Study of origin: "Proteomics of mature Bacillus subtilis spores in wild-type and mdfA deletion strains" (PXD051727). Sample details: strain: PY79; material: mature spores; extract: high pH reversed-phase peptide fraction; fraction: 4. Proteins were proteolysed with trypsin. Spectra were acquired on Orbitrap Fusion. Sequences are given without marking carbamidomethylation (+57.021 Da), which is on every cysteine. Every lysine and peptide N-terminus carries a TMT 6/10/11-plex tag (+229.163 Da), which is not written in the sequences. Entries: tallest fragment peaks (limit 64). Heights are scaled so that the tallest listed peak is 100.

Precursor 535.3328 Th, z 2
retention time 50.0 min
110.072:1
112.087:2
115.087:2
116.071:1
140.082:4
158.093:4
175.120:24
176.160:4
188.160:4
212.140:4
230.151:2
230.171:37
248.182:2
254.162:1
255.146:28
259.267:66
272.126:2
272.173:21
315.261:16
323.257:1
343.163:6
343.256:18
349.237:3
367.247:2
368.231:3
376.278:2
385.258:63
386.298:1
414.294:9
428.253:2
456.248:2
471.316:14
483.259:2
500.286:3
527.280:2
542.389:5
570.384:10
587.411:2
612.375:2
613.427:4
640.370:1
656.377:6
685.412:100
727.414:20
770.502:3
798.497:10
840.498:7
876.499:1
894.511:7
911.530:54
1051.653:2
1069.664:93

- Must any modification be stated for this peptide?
  No, there is none to report.

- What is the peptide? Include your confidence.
  IAGVDIPR
Certainty: very high, 99%
Alternative assignments: n/a

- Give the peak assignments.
  imm(R-NH3) at 112.087; y1-NH3 at 158.093; y1 at 175.120; whole tag at 230.171; y2-H2O at 254.162; y2-NH3 at 255.146; internal GVD at 272.126; y2 at 272.173; a1 at 315.261; internal AGVD at 343.163; b1 at 343.256; y3-H2O at 367.247; y3-NH3 at 368.231; y3 at 385.258; a2 at 386.298; b2 at 414.294; b3 at 471.316; y4-NH3 at 483.259; y4 at 500.286; a4 at 542.389; b4 at 570.384; y6 at 656.377; b5 at 685.412; y7 at 727.414; a6 at 770.502; b6 at 798.497; precursor at 1069.664